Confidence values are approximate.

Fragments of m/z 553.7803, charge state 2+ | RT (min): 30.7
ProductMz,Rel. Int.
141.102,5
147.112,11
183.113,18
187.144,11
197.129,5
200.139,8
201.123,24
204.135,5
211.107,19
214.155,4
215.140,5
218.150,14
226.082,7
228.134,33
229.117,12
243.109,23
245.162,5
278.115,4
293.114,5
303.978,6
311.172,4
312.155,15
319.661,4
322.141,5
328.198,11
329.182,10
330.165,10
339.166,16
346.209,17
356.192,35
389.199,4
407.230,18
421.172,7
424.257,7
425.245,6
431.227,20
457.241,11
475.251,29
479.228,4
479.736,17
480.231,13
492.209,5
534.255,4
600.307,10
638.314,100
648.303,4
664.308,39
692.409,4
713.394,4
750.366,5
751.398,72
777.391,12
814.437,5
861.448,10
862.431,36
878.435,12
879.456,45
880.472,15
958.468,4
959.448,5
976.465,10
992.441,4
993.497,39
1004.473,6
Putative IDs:
* DLTIGQM(ox)QGK - 0.99
Mods: oxidation on M7
Formula: C45H79N13O17S
Calculated monoisotopic mass: 1105.5438 Da
Error: +2.1 ppm
Matched intensity: 20%
Backbone bonds with an ion: 6 of 9
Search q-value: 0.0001
Protein match: Protein phosphatase methylesterase 1 (PPME1, Q58DN4)
Taxon: Bos taurus
Measured neutral mass: 1105.546 Da
Residues the ladder does not order: D1-L2, G5-Q6, M7-Q8
Ion assignments:
- 664.31: y6
- 201.12: a2
- 211.11: b2-H2O
- 312.16: b3-H2O
- 777.39: y7
- 229.12: b2
- 878.44: y8
- 147.11: y1
- 600.31: y6-CH4SO
- 330.17: b3
- 425.25: b4-H2O
- 204.14: y2
- 814.44: y8-CH4SO
- 479.23: y4
- 713.39: y7-CH4SO
- 389.20: y7²⁺
Probably mixed in: INQLYEQAK/2 at m/z 553.80, with y2 218.15, b2 228.13, y3 346.21, b3 356.19, y4 475.25, y5 638.31, y6 751.40, y7 879.46, y8 993.50

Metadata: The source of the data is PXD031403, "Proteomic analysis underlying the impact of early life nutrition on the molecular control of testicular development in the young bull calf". The sample was taken from Bos taurus. Holstein bull calves were fed a high or moderate plane of nutrition for the first 12 weeks of life. Testes parenchyma proteomes were compared to see how early life nutrition affects testicular development. The sample: material: testes parenchyma. The digestion used trypsin. How were the spectra acquired? On Q Exactive, using HCD.